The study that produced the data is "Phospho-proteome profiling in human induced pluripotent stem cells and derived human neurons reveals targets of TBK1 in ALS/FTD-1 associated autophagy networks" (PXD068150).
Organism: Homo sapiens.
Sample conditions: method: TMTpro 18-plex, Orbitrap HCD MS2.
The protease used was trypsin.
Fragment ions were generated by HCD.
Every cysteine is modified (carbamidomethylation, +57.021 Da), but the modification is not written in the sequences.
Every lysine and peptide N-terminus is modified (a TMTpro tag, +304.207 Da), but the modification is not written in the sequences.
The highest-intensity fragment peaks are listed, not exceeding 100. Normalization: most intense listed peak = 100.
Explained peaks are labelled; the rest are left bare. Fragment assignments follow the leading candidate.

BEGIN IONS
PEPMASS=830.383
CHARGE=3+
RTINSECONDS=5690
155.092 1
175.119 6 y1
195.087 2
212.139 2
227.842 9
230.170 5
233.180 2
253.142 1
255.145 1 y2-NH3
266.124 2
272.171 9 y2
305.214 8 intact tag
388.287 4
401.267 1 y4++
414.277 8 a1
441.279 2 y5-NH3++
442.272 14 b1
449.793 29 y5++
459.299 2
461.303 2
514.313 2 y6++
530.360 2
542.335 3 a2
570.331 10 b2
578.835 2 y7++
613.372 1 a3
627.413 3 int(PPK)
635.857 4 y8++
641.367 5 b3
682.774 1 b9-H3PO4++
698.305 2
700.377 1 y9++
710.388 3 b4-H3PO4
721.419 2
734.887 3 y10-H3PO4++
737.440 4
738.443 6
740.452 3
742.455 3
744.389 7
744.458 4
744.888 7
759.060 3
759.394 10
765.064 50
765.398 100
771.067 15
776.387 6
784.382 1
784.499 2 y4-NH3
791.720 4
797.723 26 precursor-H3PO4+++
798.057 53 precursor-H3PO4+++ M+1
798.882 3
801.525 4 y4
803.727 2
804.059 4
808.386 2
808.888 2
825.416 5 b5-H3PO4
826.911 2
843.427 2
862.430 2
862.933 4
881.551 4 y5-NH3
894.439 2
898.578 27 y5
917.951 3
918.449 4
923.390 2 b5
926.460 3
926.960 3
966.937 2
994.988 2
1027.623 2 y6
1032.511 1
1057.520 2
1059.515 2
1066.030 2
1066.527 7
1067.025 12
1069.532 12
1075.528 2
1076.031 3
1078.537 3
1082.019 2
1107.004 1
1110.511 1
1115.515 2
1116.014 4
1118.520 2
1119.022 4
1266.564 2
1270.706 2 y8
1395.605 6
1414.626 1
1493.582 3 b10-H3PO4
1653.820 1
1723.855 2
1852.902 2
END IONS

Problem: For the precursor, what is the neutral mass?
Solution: M = (m/z − 1.00728) × 3 = 2488.127 Da.

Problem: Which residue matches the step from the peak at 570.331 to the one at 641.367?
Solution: With a residue mass of 71.037, alanine (A) matches the gap of 71.036.

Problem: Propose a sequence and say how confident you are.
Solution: HQAS(+79.97)DS(+79.97)ENEEPPKPR - 99%

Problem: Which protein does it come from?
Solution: Protein IWS1 homolog (IWS1, Q96ST2), residues 193 to 207.

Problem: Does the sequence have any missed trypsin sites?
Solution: No.